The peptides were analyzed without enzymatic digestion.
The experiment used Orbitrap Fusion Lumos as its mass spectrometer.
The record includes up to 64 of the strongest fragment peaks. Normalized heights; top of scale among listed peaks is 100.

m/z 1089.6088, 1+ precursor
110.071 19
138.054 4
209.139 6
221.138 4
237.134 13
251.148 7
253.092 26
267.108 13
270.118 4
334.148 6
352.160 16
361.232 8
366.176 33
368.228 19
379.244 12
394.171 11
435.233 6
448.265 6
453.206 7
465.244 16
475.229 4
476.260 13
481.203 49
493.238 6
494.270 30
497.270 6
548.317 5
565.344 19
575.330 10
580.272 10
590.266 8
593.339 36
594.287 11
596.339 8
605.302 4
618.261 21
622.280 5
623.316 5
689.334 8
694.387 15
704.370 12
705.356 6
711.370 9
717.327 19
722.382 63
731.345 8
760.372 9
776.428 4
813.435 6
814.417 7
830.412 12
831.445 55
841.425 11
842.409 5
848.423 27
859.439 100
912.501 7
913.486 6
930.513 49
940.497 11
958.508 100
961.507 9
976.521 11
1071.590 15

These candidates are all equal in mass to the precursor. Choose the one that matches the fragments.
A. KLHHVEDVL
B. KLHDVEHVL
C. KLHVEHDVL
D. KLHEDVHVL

The answer is B, KLHDVEHVL.

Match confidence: 99%
Labelled peaks: 110.071 is imm. H, 209.139 is internal HV-CO, 237.134 is internal HV, 251.148 is internal LH, 253.092 is internal HD, 267.108 is internal EH, 352.160 is internal HDV, 366.176 is internal LHD, 368.228 is y3, 379.244 is b3, 465.244 is internal LHDV, 476.260 is b4-H2O, 481.203 is internal HDVE, 494.270 is b4, 497.270 is y4, 565.344 is a5, 575.330 is b5-H2O, 593.339 is b5, 596.339 is y5, 694.387 is a6, 704.370 is b6-H2O, 705.356 is b6-NH3, 711.370 is y6, 722.382 is b6, 830.412 is y7-H2O, 831.445 is a7, 841.425 is b7-H2O, 842.409 is b7-NH3, 848.423 is y7, 859.439 is b7, 930.513 is a8, 940.497 is b8-H2O, 958.508 is b8, 961.507 is y8, 1071.590 is prec-H2O